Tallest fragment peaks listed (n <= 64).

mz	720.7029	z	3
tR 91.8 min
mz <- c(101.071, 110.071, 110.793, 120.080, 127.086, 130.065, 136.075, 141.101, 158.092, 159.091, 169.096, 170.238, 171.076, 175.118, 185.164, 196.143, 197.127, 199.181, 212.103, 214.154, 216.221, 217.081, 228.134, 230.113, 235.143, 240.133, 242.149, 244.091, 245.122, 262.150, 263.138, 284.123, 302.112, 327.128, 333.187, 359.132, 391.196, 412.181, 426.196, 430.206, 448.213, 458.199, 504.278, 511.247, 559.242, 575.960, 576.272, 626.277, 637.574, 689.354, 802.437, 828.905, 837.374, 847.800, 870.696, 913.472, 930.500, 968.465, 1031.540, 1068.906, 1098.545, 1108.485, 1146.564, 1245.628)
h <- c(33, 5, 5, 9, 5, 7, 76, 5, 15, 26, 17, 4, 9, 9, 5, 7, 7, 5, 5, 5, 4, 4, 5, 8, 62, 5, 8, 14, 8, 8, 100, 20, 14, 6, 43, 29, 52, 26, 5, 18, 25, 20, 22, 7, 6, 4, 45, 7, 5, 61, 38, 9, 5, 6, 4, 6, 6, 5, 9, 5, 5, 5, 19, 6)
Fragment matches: 175.118 y1, 262.150 y2, 333.187 y3, 448.213 y4, 576.272 y5, 689.354 y6, 802.437 y7, 930.500 y8, 1031.540 y9, 1146.564 y10, 1245.628 y11, 828.905 y15^2+, 263.138 b2, 391.196 b3, 504.278 b4, 158.092 y1-NH3, 245.122 y2-NH3, 430.206 y4-H2O, 559.242 y5-NH3, 913.472 y8-NH3, 235.143 a2, 141.101 PA-CO internal, 169.096 PA internal, 212.103 TQ-H2O internal, 214.154 QL-CO internal, 217.081 DT internal, 228.134 VQ internal, 230.113 TQ internal, 242.149 QL internal, 244.091 DQ internal, 284.123 PAD internal, 412.181 PADQ internal, 511.247 PADQV internal, 626.277 PADQVD internal, 101.071 imm Q, 136.075 imm Y
First choice: YVQLPADQVDTQLLQDASR (confidence 99%)
Mods: none
Chemical formula: C93H150N26O33
Calculated monoisotopic mass: 2159.0859 Da
Mass error: +0.5 ppm
Share of listed intensity explained: 79%
Backbone bonds with an ion: 14 of 18
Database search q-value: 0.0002
Protein: U6 snRNA-associated Sm-like protein LSm2 (Bma-gut-2, A0A4E9F460)
Observed mass: 2159.087 Da

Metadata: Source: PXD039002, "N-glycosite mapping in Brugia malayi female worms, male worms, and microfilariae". Sample species: Brugia malayi. Enzyme used for proteolysis: trypsin. The fragmentation method was HCD, and the measurements were made on Q Exactive.